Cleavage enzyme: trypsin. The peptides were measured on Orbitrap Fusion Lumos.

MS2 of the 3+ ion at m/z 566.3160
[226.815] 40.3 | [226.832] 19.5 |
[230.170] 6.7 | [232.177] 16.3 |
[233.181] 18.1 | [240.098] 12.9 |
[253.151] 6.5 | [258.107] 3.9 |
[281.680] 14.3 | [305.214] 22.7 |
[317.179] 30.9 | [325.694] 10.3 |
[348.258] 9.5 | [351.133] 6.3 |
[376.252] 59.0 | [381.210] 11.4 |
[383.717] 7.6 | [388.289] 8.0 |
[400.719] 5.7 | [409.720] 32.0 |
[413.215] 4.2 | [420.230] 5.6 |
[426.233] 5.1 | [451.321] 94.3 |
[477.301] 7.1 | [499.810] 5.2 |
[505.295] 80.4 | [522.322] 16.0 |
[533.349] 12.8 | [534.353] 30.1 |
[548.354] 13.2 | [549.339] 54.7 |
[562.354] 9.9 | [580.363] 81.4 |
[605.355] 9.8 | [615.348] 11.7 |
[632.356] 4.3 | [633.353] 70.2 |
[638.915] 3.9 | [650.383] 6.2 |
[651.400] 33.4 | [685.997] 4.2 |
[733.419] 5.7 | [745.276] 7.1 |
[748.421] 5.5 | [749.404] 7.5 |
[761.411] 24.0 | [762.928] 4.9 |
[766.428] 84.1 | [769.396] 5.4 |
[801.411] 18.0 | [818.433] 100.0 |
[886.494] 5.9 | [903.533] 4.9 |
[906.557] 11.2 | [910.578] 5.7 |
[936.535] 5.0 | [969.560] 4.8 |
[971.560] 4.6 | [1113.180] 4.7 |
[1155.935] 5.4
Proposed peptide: [TMTpro]-AEQQGIDAEK[TMTpro], confident, 99%
Mods: a TMTpro tag on the N-terminus and a TMTpro tag on K10
Share of listed intensity explained: 64%
Bond coverage: 9 of 9
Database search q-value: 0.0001
Neutral mass: 1695.926 Da
Residues the ladder does not order: none
Assigned peaks:
240.10: int. EQ-H2O
258.11: int. EQ
281.68: y2-H2O^2
305.21: intact tag
348.26: a1
376.25: b1
383.72: y4^2
451.32: y1
477.30: a2
505.30: b2
562.35: y2-H2O
580.36: y2
605.36: a3
615.35: b3-H2O
633.35: b3
651.40: y3
733.42: a4
748.42: y4-H2O
749.40: y4-NH3
761.41: b4
766.43: y4
801.41: b5-NH3
818.43: b5
936.54: y6